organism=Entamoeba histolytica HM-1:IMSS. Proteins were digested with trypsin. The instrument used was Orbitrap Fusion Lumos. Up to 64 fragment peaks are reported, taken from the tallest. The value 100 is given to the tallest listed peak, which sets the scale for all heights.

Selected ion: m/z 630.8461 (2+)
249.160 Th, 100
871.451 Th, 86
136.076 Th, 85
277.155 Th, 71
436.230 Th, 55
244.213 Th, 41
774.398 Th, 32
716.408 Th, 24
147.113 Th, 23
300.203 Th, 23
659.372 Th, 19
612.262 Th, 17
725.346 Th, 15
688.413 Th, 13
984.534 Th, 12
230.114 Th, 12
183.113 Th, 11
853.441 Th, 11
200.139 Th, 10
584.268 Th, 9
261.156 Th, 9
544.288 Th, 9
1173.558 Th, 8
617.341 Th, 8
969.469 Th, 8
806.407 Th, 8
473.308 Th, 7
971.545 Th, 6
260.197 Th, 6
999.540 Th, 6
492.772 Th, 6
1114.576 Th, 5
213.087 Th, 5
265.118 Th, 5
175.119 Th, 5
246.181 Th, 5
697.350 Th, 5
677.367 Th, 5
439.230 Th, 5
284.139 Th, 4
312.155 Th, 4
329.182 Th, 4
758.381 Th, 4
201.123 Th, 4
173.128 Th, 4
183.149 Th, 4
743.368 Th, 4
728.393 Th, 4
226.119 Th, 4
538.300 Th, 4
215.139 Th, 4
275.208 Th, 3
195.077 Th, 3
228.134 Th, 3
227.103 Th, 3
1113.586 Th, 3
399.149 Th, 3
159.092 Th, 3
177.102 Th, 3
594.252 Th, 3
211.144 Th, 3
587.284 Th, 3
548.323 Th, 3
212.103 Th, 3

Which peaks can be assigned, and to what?
y(1) (147.113) | y(2) (260.197) | y(5) (473.308) | y(7) (659.372) | y(8) (774.398) | y(9) (871.451) | y(9)(2+) (436.230) | y(10) (984.534) | y(10)(2+) (492.772) | b(2) (277.155) | b(11) (1114.576) | y(9)-18 (853.441) | a(2) (249.160) | internal LP-28 (183.149) | internal LP (211.144) | internal PN[Deamidated] (213.087) | internal PN[Deamidated]GE (399.149) | immonium Y (136.076)

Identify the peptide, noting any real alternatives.
YILPN[Deamidated]GEGGVIK
Confidence in the match: 0.99